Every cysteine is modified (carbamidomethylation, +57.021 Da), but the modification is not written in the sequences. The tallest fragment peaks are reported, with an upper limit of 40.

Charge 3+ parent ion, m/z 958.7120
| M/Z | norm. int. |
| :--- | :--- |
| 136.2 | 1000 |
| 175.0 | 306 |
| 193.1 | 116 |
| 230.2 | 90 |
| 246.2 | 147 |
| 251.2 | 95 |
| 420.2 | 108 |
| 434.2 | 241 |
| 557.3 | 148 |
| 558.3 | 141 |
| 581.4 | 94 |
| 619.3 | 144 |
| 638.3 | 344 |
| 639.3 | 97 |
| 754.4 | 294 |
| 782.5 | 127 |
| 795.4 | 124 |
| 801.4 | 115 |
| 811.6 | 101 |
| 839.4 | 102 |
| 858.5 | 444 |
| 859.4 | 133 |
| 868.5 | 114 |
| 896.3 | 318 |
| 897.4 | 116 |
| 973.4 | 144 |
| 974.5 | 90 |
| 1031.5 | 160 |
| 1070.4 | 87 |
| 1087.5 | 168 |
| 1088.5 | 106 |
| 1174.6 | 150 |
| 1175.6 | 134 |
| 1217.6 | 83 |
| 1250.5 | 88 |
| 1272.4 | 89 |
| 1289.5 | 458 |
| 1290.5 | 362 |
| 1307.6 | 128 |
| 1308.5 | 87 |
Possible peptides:
  RGAYGGGYGGYDDYN[Deamidated]GYNDGYGFGSDR (confidence 0.95)
Mods: deamidation on N15
Theoretical neutral mass: 2873.1226 Da
Mass error: -2.9 ppm
Matched intensity: 83%
Organism: Homo sapiens
Measured neutral mass: 2873.114 Da
Order not shown by the fragments: R1-G7, Y11-D12, Y14-N15, G24-D26
Annotation:
175.0 → y1
434.2 → y4
581.4 → y5
638.3 → y6
801.4 → y7
858.5 → y8
973.4 → y9
1087.5 → y10
1250.5 → y11
1307.6 → y12
619.3 → b7
782.5 → b8
839.4 → b9
896.3 → b10
1174.6 → b12
1289.5 → b13
1070.4 → y10-NH3
754.4 → a8
1031.5 → a11
420.2 → b9(2+) or a4
136.2 → immonium Y
639.3 → y6 M+1
859.4 → y8 M+1
897.4 → b10 M+1
974.5 → y9 M+1
1088.5 → y10 M+1
1175.6 → b12 M+1
1290.5 → b13 M+1
1308.5 → y12 M+1

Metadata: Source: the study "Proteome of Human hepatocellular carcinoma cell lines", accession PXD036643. organism=Homo sapiens. Sample conditions: run type: fraction series; strain: HCCLM3; material: cultured cells; health: hepatocellular carcinoma; medium: DMEM with 10% fetal bovine serum; extract: whole-cell lysate tryptic peptides, high-pH reversed-phase fractionated; fraction: 3. Enzyme: trypsin. Mass spectrometer Q Exactive HF, fragmentation HCD. Low-resolution MS/MS; allow 0.5 m/z on fragment masses.